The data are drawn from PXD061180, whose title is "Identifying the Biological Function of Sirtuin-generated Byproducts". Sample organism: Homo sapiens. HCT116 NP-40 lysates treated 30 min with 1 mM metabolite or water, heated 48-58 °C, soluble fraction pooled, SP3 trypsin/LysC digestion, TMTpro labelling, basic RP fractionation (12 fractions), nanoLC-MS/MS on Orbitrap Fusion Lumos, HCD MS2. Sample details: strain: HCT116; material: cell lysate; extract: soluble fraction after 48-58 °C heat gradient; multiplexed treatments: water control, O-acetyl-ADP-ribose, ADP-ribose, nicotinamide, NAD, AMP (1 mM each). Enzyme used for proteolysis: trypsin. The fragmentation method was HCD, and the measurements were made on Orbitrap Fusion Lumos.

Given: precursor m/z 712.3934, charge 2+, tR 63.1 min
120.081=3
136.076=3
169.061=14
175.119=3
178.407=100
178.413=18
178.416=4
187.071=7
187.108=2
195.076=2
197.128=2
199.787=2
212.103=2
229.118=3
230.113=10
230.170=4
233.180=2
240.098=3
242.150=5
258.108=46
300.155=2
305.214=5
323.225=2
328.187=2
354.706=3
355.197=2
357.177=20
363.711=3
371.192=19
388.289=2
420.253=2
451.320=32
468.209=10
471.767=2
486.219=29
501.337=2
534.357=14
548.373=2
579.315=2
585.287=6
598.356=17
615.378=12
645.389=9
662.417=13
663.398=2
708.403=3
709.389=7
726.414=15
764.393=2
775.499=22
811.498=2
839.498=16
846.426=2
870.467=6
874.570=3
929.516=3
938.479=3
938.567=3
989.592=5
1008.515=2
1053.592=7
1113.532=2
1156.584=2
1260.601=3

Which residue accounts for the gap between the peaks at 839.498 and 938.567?
The gap comes to 99.069. The residue that fits is valine (V), residue mass 99.068.

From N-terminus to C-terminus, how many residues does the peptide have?
10 residues in total.

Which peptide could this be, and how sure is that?
- (+42.01)-SGALDVLQM(+15.99)K(+304.21) [confident, 99%]

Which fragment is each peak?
{"169.061": "b2-H2O", "187.071": "b2", "229.118": "LD internal", "230.113": "a3", "240.098": "b3-H2O", "242.150": "LQ internal", "258.108": "b3", "300.155": "ALD internal", "305.214": "cleaved tag", "328.187": "LDV internal", "357.177": "GALD internal", "371.192": "b4", "451.320": "y1", "468.209": "b5-H2O", "486.219": "b5", "534.357": "y2-CH4SO", "585.287": "b6", "598.356": "y2", "662.417": "y3-CH4SO", "708.403": "y3-H2O", "709.389": "y3-NH3", "726.414": "y3", "775.499": "y4-CH4SO", "839.498": "y4", "874.570": "y5-CH4SO", "938.567": "y5", "989.592": "y6-CH4SO", "1053.592": "y6"}

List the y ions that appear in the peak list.
y1, y2, y3, y4, y5 and y6.